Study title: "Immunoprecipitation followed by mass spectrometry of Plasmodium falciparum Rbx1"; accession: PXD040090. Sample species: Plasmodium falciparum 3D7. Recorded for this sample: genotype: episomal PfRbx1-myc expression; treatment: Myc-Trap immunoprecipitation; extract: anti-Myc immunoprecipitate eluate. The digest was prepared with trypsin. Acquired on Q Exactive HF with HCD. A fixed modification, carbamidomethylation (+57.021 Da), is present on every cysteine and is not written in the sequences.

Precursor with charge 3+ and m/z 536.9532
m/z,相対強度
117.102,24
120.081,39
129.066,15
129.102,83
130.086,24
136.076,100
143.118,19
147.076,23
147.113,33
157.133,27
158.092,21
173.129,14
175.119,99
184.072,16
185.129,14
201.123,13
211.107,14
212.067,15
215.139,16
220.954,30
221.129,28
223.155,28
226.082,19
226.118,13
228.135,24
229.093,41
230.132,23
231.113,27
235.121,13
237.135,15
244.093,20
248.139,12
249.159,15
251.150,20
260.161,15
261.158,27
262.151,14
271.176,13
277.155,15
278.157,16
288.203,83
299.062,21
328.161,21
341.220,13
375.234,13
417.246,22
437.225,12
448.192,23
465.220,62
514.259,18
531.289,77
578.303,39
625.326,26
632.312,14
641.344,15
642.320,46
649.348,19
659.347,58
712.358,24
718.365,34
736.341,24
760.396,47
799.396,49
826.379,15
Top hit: NNVHIASLTQNEIR
Estimated confidence: 99%
Molecular formula: C67H113N23O23
Calculated mass: 1607.8380 Da
Share of listed intensity explained: 53%
Backbone bonds with an ion: 11 of 13
Organism: Plasmodium falciparum
Neutral mass: 1607.838 Da
Assigned peaks: {"157.133": "int(IA-CO)", "158.092": "y1-NH3", "173.129": "int(SL-CO)", "175.119": "y1", "185.129": "int(IA)", "201.123": "int(SL)", "212.067": "b2-NH3", "215.139": "int(LT)", "223.155": "int(HI-CO)", "226.082": "int(NE-H2O)", "229.093": "b2", "237.135": "int(VH)", "244.093": "int(NE)", "251.150": "int(HI)", "271.176": "y2-NH3", "288.203": "y2", "328.161": "b3", "417.246": "y3", "437.225": "a4", "448.192": "b4-NH3", "465.220": "b4", "514.259": "y4-NH3", "531.289": "y4", "578.303": "b5", "632.312": "b6-NH3", "641.344": "y11 2+", "642.320": "y5-NH3", "649.348": "b6", "659.347": "y5", "718.365": "b7-H2O", "760.396": "y6"}